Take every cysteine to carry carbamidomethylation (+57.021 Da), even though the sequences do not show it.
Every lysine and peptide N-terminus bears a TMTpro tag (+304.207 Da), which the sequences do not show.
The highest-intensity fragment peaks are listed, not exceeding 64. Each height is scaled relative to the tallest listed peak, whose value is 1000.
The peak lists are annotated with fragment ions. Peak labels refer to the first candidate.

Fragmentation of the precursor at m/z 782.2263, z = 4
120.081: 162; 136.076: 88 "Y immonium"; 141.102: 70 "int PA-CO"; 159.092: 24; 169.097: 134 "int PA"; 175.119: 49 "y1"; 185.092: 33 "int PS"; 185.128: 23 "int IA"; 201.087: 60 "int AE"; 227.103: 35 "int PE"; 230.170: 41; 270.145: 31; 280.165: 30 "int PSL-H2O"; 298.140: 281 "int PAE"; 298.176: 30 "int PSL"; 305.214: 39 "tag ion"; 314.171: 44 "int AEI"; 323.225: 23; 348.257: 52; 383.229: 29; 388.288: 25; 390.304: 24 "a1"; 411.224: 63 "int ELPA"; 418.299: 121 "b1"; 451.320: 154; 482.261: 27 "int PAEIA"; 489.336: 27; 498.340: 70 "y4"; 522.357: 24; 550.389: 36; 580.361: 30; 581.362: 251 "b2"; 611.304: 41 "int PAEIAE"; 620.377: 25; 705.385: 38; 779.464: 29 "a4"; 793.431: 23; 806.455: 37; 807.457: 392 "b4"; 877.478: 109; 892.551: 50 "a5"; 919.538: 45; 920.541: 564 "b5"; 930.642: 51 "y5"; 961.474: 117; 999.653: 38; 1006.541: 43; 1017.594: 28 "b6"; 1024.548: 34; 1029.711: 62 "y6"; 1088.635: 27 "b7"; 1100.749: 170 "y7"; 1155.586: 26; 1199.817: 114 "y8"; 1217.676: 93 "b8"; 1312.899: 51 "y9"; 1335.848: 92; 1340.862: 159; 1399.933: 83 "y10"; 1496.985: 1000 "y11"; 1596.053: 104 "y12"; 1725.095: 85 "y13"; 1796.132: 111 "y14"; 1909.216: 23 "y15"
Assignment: LYPELPAEIAEVPSLVAVKPLLR
Conf.: very strong
Lower-ranked matches: -
PTMs: only the fixed ones
Precursor error: +0.0 ppm
Share of listed intensity explained: 76%
Bond coverage: 19 of 22
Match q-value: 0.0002
Order not shown by the fragments: P3-E4, P20-L22

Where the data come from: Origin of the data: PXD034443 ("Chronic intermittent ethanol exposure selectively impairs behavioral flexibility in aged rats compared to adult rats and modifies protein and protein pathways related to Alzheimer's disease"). This sample is of Rattus norvegicus origin. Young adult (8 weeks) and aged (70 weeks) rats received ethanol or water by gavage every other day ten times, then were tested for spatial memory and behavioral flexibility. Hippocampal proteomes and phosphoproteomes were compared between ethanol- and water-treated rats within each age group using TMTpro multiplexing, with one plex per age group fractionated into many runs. Peptides were generated by digestion with trypsin. Instrument for these spectra: Q Exactive HF.